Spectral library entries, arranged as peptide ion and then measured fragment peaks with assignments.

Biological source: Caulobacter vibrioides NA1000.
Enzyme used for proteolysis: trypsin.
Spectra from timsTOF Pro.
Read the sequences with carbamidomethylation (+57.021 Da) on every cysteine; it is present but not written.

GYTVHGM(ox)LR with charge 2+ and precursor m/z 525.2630
{198.090, 53}
{226.152, 79}
{230.080, 64}
{247.109, 157}
{283.160, 93}
{283.168, 69}
{288.205, 37} <y2>
{294.150, 38} <a3>
{304.127, 80} <b3-H2O>
{319.189, 34}
{322.136, 264} <b3>
{333.203, 42}
{338.185, 31} <internal-TVH>
{343.206, 37}
{346.223, 48}
{347.175, 70}
{354.129, 40}
{365.178, 44}
{371.237, 32}
{373.244, 47}
{374.218, 61}
{376.190, 56}
{383.221, 99} <y7-CH4SO²⁺>
{387.163, 31}
{393.216, 36}
{401.357, 44}
{405.201, 40}
{406.216, 53} <y7-H2O²⁺>
{409.231, 50}
{411.236, 38}
{415.218, 63} <y7²⁺>
{417.729, 55}
{418.188, 45}
{420.192, 43}
{428.259, 324}
{440.187, 34}
{446.747, 59}
{452.226, 52}
{457.217, 39}
{461.745, 66}
{465.868, 38}
{471.876, 33}
{480.217, 36}
{484.254, 42}
{484.760, 99}
{491.902, 54}
{492.261, 316} <y4>
{494.247, 46}
{495.230, 42}
{496.761, 40} <y8²⁺>
{503.294, 36}
{504.264, 34}
{505.288, 60}
{507.274, 34}
{512.265, 52}
{516.755, 66} <precursor-NH3²⁺>
{529.271, 50}
{532.274, 34}
{534.270, 32}
{537.272, 72}
{537.952, 66}
{538.253, 84}
{538.310, 66}
{539.299, 72}
{540.253, 34} <b5-H2O>
{548.296, 40}
{557.310, 46}
{558.268, 131} <b5>
{565.264, 47}
{565.316, 999}
{574.294, 66}
{585.939, 66}
{592.813, 49}
{612.279, 62}
{615.300, 33} <b6>
{616.283, 73}
{618.297, 53}
{629.315, 638} <y5>
{629.325, 75}
{630.660, 56}
{631.318, 198}
{637.367, 43}
{639.307, 32}
{657.274, 40}
{664.384, 326}
{664.524, 32}
{668.355, 39}
{678.324, 40}
{711.361, 36} <y6-NH3>
{720.402, 55}
{729.388, 73}
{747.442, 48}
{748.411, 52}
{765.434, 326} <y7-CH4SO>
{784.425, 37}
{811.407, 48} <b8-CH4SO>
{812.440, 34}
{829.400, 34}
{829.443, 157} <y7>
{985.520, 599}
P(correct): 99%

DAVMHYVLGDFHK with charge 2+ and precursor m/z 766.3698
{241.109, 50}
{247.144, 16}
{262.085, 24}
{274.187, 22}
{278.117, 11}
{279.131, 25}
{285.172, 10}
{286.131, 20}
{286.139, 17} <b3>
{301.127, 20}
{325.184, 10}
{333.116, 12}
{373.189, 11}
{387.170, 11}
{407.191, 19}
{431.234, 24} <y3>
{432.167, 28} <internal-MHY>
{444.220, 13}
{448.221, 13}
{451.262, 18}
{452.209, 10}
{469.199, 18}
{497.196, 17}
{506.258, 11}
{515.210, 24}
{515.276, 15}
{526.243, 57} <a5>
{554.238, 45} <b5>
{554.260, 11}
{557.784, 48}
{592.239, 10}
{603.281, 35} <y5>
{604.299, 12}
{615.788, 12} <b11-H2O²⁺>
{628.835, 16}
{636.361, 21}
{641.345, 14}
{645.247, 10}
{647.310, 46}
{665.292, 17}
{666.362, 12}
{668.236, 13}
{669.331, 18}
{672.297, 18}
{673.331, 19} <y11²⁺>
{675.334, 17}
{675.876, 12}
{680.317, 14}
{684.794, 13}
{685.328, 10}
{693.314, 18} <b12²⁺>
{702.321, 26}
{702.337, 31}
{702.788, 11}
{711.346, 21}
{716.372, 78} <y6>
{717.305, 70} <b6>
{718.361, 14}
{724.805, 13}
{736.304, 18}
{742.375, 25}
{745.348, 11}
{746.380, 14}
{748.919, 12}
{757.380, 37} <precursor-H2O²⁺>
{758.857, 16}
{786.373, 11}
{787.398, 15}
{790.371, 163}
{804.406, 27}
{815.440, 78} <y7>
{816.370, 66} <b7>
{851.473, 24}
{888.454, 14}
{907.464, 19}
{929.448, 37} <b8>
{978.505, 74} <y8>
{989.508, 10}
{1003.553, 12}
{1087.575, 26}
{1101.516, 21} <b10>
{1115.565, 109} <y9>
{1115.573, 21}
{1120.519, 12}
{1126.577, 32}
{1128.612, 11}
{1143.646, 13}
{1246.597, 54} <y10>
{1408.688, 35}
{1417.735, 36}
{1503.755, 34}
{1513.751, 38}
{1530.855, 46}
{1531.738, 999} <precursor>
{1533.661, 37}
P(correct): 99%

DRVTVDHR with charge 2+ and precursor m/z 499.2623
{255.107, 39} <b2-NH3>
{272.134, 19} <b2>
{277.140, 19}
{294.149, 26}
{294.167, 34} <y2-H2O>
{295.141, 12}
{312.177, 504} <y2>
{427.201, 12} <y3>
{455.224, 20} <b4-NH3>
{472.249, 12} <b4>
{526.273, 20} <y4>
{543.323, 20} <a5>
{554.295, 13} <b5-NH3>
{571.319, 117} <b5>
{588.346, 37}
{609.305, 12} <y5-H2O>
{614.362, 72}
{623.388, 14}
{627.319, 53} <y5>
{668.324, 35}
{686.346, 826} <b6>
{686.379, 18}
{707.353, 20}
{708.373, 20} <y6-H2O>
{709.367, 13} <y6-NH3>
{726.390, 54} <y6>
{795.411, 17} <a7>
{823.407, 60} <b7>
{840.425, 19}
{882.490, 108} <y7>
{918.473, 14}
{920.462, 10}
{937.481, 56}
{953.494, 14}
{962.486, 23}
{979.494, 148}
{997.517, 999} <precursor>
{997.575, 28}
{4995.379, 19}
P(correct): 99%

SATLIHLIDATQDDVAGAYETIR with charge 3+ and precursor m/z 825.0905
{227.063, 40}
{328.209, 37}
{341.108, 73}
{346.138, 36}
{373.202, 56}
{373.213, 63} <b4>
{407.714, 43}
{425.236, 36}
{440.732, 46} <y8²⁺>
{443.140, 45}
{474.284, 39}
{477.320, 37} <internal-LIHL>
{479.259, 36} <internal-HLID>
{481.185, 37}
{483.282, 39}
{483.752, 39}
{495.237, 38}
{504.215, 35}
{513.262, 46}
{531.196, 52}
{532.208, 45}
{546.818, 46}
{558.254, 50}
{559.818, 66} <b11-H2O²⁺>
{568.816, 58} <b11²⁺>
{576.292, 35}
{577.334, 48}
{592.335, 38}
{596.350, 46}
{597.828, 38}
{613.918, 43}
{623.350, 98} <b6>
{631.278, 56}
{633.845, 35}
{644.008, 41}
{646.235, 278}
{646.338, 44}
{661.332, 37}
{669.311, 61} <y12²⁺>
{679.268, 35}
{681.357, 386} <y5>
{684.371, 53}
{692.457, 43}
{700.351, 35}
{707.308, 38}
{709.639, 78}
{712.337, 35}
{719.855, 37} <y13²⁺>
{732.893, 40}
{736.447, 73} <b7>
{737.438, 42}
{738.873, 49} <b14-H2O²⁺>
{746.412, 35}
{747.880, 188} <b14²⁺>
{749.383, 34}
{751.392, 41}
{752.386, 319} <y6>
{753.073, 35}
{760.387, 34}
{769.119, 50}
{774.896, 34}
{783.396, 45}
{783.915, 40}
{787.911, 44}
{788.416, 78} <b15-H2O²⁺>
{792.897, 49}
{799.403, 34}
{799.945, 47}
{800.393, 141}
{800.428, 65}
{809.417, 785} <y7>
{809.449, 40}
{814.911, 58}
{821.901, 47}
{832.925, 57} <b16²⁺>
{833.430, 166}
{847.950, 35}
{849.519, 138} <b8>
{852.439, 42} <b17-H2O²⁺>
{861.432, 61} <b17²⁺>
{874.486, 35}
{880.454, 999} <y8>
{896.948, 52} <b18²⁺>
{898.969, 49}
{962.549, 38}
{964.092, 40}
{964.475, 50}
{964.547, 124} <b9>
{969.513, 45}
{970.371, 37}
{974.663, 42}
{979.515, 88} <y9>
{1033.859, 41}
{1035.573, 312} <b10>
{1094.532, 93} <y10>
{1137.617, 40}
{1138.632, 53}
{1149.520, 36}
{1593.809, 222} <b15>
{1597.280, 166}
P(correct): 99%